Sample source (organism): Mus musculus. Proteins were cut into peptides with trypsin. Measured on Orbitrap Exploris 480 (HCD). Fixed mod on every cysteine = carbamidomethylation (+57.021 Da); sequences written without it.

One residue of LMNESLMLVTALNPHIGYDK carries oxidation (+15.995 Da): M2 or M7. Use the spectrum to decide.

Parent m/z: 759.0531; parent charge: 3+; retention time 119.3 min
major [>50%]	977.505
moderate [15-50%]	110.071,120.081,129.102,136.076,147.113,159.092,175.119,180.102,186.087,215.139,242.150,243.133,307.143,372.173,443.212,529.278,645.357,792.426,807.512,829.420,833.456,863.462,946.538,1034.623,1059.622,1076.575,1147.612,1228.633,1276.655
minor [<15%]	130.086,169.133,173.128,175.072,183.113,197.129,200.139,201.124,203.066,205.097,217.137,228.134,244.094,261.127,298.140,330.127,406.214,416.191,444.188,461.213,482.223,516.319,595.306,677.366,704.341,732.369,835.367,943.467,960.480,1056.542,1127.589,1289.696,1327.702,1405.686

What is seen for b2 at 261.127 and b6 at 704.341 fits M2 and does not fit M7. Modified at M2: LM[+15.9949]NESLMLVTALNPHIGYDK.

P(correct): 0.98
Peaks accounted for: 147.11 [y1], 482.22 [y4], 595.31 [y5], 732.37 [y6], 829.42 [y7], 943.47 [y8], 1056.54 [y9], 1127.59 [y10], 1228.63 [y11], 1327.70 [y12], 261.13 [b2], 704.34 [b6], 835.37 [b7], 129.10 [y1-H2O], 130.09 [y1-NH3], 406.21 [y7-H2O++], 197.13 [b2-CH4SO], 110.07 [Imm-H], 136.08 [Imm-Y]